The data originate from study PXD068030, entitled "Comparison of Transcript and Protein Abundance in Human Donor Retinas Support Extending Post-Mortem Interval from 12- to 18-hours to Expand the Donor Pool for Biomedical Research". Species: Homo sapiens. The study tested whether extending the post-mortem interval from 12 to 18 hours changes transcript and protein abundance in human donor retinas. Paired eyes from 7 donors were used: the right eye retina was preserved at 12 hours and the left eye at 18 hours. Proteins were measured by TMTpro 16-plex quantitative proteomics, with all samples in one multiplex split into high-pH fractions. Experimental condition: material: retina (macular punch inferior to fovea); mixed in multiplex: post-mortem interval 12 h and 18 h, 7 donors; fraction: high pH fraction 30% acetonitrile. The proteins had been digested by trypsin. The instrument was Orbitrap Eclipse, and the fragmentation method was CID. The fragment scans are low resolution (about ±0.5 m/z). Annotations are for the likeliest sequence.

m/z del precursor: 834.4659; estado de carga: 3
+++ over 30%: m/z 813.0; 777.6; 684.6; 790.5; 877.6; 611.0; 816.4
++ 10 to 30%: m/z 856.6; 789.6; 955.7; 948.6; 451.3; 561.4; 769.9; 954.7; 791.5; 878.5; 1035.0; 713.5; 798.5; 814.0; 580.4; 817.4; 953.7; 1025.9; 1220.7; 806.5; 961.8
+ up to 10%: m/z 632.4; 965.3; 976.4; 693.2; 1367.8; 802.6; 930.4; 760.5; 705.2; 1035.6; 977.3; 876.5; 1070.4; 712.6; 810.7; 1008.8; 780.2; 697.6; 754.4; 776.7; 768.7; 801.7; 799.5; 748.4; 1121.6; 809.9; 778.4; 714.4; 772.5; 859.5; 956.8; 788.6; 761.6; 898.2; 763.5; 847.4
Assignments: 451.3 y1, 580.4 y2, 790.5 y4, 877.6 y5, 948.6 y6, 955.7 y14++, 1121.6 b8, 561.4 b8++, 1220.7 b9, 611.0 b9++, 1367.8 b10, 684.6 b10++, 777.6 b11++, 813.0 b12++, 856.6 b13++, 961.8 b15++, 772.5 y4-H2O, 859.5 y5-H2O, 632.4 y8-H2O++, 791.5 y4 isotope, 878.5 y5 isotope
Suggested sequence: (+304.21)-SLSATDIEVFWASPLEK(+304.21)
Probability: 0.99
PTMs: a TMTpro tag on the N-terminus and a TMTpro tag on K17
Matched intensity: 59%
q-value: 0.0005
Protein match: Contactin-4 (CNTN4, Q8IWV2)
Position in protein: 812-828
Precursor neutral mass: 2500.376 Da